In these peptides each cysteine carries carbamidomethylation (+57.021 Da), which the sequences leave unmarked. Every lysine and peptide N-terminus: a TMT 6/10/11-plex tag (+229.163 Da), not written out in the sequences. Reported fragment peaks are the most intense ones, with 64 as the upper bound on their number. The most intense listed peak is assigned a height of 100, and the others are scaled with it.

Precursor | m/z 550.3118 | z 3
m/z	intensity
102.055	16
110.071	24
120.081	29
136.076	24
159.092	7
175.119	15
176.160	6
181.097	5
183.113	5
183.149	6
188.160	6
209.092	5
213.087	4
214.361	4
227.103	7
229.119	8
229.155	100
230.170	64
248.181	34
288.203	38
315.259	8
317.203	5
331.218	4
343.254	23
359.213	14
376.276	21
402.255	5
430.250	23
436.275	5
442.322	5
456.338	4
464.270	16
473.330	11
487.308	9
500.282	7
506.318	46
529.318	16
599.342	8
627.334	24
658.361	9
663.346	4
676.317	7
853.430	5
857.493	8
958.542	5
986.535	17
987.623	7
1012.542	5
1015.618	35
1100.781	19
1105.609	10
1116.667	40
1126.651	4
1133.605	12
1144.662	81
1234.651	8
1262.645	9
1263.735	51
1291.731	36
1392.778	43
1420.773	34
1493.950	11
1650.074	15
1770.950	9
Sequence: EAVEKEFEPL 99%
Elemental formula: C70[13C]8H123N13[15N]2O23
Calculated monoisotopic mass: 1647.9125 Da
Mass error: +0.6 ppm
Backbone bonds with an ion: 8 of 9
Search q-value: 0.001
Precursor neutral mass: 1647.914 Da
Peptide ends: one end was not made by the enzyme
Assigned peaks: imm. E = 102.055, imm. F = 120.081, y2 = 229.155, cleaved tag = 230.170, a1 = 331.218, b1 = 359.213, a2 = 402.255, b2 = 430.250, b3 = 529.318, b4 = 658.361, a5 = 987.623, b5 = 1015.618, a6 = 1116.667, b6-H2O = 1126.651, b6 = 1144.662, a7 = 1263.735, b7 = 1291.731, a8 = 1392.778, b8 = 1420.773

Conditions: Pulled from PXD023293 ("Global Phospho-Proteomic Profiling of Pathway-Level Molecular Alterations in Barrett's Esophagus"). Taxonomy: Homo sapiens. Recorded for this sample: material: esophageal biopsy; multiplexed: Barrett's esophagus, paired adjacent normal and non-Barrett's control biopsies. The peptides come from proteins digested with trypsin. Measurements were performed with Q Exactive HF-X as the instrument. Fragment m/z values are singly charged equivalents where a charge could be assigned, and as recorded otherwise.